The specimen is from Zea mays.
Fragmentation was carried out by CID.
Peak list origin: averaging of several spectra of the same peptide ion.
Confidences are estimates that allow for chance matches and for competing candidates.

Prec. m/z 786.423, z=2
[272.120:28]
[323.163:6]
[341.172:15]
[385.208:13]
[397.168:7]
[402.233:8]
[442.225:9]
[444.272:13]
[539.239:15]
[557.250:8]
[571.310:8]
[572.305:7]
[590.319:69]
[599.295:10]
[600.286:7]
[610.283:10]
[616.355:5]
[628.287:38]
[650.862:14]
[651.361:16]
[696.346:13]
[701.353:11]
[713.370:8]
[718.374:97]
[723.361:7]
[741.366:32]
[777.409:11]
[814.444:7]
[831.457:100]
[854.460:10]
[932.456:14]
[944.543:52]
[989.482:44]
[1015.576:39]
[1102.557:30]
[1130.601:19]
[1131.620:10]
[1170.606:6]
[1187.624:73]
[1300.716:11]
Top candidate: AAEIGDALLQSTQVR
Confidence: near certain, 99%
Mods: none
Elemental formula: C66H114N20O24
Calculated mass: 1570.8315 Da
Stretches of unproven order: A1-E3, S11-R15
What each peak is: 590.32: y5; 718.37: y6; 831.46: y7; 944.54: y8; 1015.58: y9; 1130.60: y10; 1187.62: y11; 1300.72: y12; 650.86: y12^2+; 272.12: b3; 385.21: b4; 442.23: b5; 557.25: b6; 628.29: b7; 741.37: b8; 854.46: b9; 572.31: y5-18; 701.35: y6-17; 539.24: b6-18; 610.28: b7-18; 723.36: b8-18; 600.29: a7; 713.37: a8; 777.41: parent-18^2+; 651.36: y12^2+ iso1; 1131.62: y10 iso1